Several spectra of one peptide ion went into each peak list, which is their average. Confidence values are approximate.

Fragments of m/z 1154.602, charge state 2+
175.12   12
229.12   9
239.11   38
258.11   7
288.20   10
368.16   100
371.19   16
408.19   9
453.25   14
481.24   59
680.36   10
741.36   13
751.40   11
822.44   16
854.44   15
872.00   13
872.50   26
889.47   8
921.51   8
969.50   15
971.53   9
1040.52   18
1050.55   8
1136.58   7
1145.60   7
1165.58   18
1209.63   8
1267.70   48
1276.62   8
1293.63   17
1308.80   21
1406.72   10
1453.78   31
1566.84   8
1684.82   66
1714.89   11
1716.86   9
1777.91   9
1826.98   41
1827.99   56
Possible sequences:
1. THEIPYIWPQ(deam)AVEQQVAGLK (very likely, 85%)
Modifications: deamidation on Q10
Molecular formula: C107H162N26O31
Share of listed intensity explained: 41%
Taxon: Escherichia coli
Order not fixed by the main ion series: T1-H2, P5-Y6, P9-K20
Peak assignments:
  229.12 int VE
  239.11 b2
  258.11 int EQ
  368.16 b3
  453.25 a4
  481.24 b4
  741.36 b6
  854.44 b7
  1040.52 b8
  1145.60 precursor-H2O^2
  1827.99 y16

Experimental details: Sample species: Escherichia coli. Acquired with HCD fragmentation.